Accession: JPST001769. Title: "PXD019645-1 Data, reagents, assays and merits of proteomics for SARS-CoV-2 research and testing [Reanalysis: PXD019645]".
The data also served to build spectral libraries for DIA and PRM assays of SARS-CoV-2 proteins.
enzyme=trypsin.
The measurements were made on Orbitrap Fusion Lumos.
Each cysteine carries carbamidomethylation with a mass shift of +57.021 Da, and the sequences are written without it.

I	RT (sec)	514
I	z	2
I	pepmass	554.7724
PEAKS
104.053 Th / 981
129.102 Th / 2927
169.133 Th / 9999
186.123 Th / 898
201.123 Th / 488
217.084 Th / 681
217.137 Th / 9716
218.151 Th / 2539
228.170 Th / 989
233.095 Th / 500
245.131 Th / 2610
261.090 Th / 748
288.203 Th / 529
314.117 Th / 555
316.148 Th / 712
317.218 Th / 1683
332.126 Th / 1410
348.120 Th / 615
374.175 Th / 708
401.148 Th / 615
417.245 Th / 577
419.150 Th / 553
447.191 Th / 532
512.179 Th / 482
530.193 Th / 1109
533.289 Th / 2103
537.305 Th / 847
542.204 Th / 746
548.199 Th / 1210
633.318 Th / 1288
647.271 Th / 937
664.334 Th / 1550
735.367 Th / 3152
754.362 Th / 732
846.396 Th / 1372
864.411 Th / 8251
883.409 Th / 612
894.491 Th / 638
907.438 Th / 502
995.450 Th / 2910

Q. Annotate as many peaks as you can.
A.
217.14 → a2
864.41 → y8
735.37 → y7
995.45 → y9
245.13 → b2
218.15 → y2
533.29 → y5
317.22 → y3
664.33 → y6
332.13 → MEA internal
846.40 → y8-H2O
228.17 → VK internal
104.05 → immonium M
261.09 → ME internal
316.15 → SEV internal
374.18 → b3
348.12 → MSE internal
314.12 → MEA-H2O internal
447.19 → MSEV internal
233.10 → ME-CO internal
201.12 → y2-NH3

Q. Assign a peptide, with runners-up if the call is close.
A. LMEAMSEVKA, firm, 99%

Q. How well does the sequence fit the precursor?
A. The calculated value is m/z 554.7725, and the resulting error is -0.2 ppm.

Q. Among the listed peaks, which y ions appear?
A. y2, y3, y5, y6, y7, y8 and y9.

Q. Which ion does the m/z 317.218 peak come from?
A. The peak at m/z 317.218 is y3: the last 3 residues (VKA), charge 1+.

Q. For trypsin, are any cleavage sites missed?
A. 1 (after K9).